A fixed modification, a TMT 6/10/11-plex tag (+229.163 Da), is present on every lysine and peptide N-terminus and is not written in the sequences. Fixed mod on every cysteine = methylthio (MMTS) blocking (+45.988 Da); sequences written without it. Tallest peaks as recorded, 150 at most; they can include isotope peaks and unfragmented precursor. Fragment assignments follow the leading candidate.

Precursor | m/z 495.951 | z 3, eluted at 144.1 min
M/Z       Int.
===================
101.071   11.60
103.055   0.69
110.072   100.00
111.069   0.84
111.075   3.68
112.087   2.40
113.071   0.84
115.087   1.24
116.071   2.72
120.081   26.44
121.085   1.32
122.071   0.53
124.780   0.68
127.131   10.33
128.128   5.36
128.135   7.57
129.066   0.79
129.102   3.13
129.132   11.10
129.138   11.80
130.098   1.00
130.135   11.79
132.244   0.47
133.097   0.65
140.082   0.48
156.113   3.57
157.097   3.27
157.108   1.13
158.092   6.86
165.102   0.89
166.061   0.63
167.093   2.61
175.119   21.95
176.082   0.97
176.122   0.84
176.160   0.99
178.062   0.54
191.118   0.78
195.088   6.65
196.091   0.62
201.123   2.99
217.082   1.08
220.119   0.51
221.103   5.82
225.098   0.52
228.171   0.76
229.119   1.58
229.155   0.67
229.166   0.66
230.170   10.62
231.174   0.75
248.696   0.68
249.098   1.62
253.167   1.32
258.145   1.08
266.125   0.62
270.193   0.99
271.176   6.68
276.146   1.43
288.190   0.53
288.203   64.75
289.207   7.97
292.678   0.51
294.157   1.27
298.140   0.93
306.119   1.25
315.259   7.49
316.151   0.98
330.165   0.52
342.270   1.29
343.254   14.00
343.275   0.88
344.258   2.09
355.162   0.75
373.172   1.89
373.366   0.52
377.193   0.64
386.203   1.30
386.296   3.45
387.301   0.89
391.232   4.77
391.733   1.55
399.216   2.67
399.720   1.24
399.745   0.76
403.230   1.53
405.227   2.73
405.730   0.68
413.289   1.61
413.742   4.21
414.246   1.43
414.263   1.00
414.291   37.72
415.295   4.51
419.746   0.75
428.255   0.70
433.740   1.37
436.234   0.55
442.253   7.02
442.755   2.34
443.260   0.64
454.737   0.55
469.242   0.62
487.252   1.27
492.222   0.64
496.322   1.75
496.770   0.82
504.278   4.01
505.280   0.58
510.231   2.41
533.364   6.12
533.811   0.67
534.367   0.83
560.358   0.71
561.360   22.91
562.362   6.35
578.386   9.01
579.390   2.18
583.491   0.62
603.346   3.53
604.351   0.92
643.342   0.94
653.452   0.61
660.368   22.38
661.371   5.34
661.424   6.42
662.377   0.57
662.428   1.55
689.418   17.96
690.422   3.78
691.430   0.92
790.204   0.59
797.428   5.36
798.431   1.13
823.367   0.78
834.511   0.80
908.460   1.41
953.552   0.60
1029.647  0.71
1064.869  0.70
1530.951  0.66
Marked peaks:
ion	m/z
y1+	175.12
y2+	288.20
y3+	403.23
y4+	504.28
y5+	603.35
y6+	660.37
y7+	797.43
y7++	399.22
b1+	343.25
b2+	414.29
b3+	561.36
b4+	689.42
b5++	413.74
b6++	442.25
y1-H2O+	157.11
y1-NH3+	158.09
y2-H2O+	270.19
y2-NH3+	271.18
y3-NH3+	386.20
y4-NH3+	487.25
y6-NH3+	643.34
y8-NH3+	908.46
y8-NH3++	454.74
b5-NH3++	405.23
b6-NH3++	433.74
a1+	315.26
a2+	386.30
a3+	533.36
a4+	661.42
internal GV-CO	129.10
internal GV	157.10
internal HG-CO	167.09
internal HG	195.09
internal VT	201.12
internal TD	217.08
internal DL	229.12
internal GVT	258.15
internal QH	266.13
internal HGV	294.16
internal VTD-H2O	298.14
internal VTD	316.15
internal TDL	330.17
internal GVTD	373.17
imm. Q	101.07
imm. H	110.07
imm. R-NH3	112.09
imm. F	120.08
tag ion	230.17
reporter	127.13
reporter	128.13
reporter	128.14
reporter	129.13
reporter	129.14
reporter	130.14
imm. H isotope	111.08
imm. F isotope	121.09
y1+ isotope	176.12
internal HG isotope	196.09
tag ion isotope	231.17
y2+ isotope	289.21
b1+ isotope	344.26
a2+ isotope	387.30
y7++ isotope	399.72
b5-NH3++ isotope	405.73
b5++ isotope	414.25
b2+ isotope	415.30
b6++ isotope	442.76
b6++ 2nd isotope	443.26
y4+ isotope	505.28
a3+ isotope	534.37
b3+ isotope	562.36
y5+ isotope	604.35
y6+ isotope	661.37
y6+ 2nd isotope	662.38
a4+ isotope	662.43
b4+ isotope	690.42
b4+ 2nd isotope	691.43
y7+ isotope	798.43
Likeliest peptide: IAFQHGVTDLR - secure, 99%
Mods: only the fixed ones | Formula: C64[13C]4H109N18[15N]O18 | Intensity explained: 88% | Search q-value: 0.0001 | From protein: Myosin-binding protein C, cardiac-type (MYBPC3, A0A5F9D9Z5) | Location: 337-347 | Species: Oryctolagus cuniculus | Neutral mass: 1484.831 Da

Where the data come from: The sample comes from Oryctolagus cuniculus. Proteins were subjected to digestion with trypsin. Spectra were acquired by HCD fragmentation; the instrument was Q Exactive.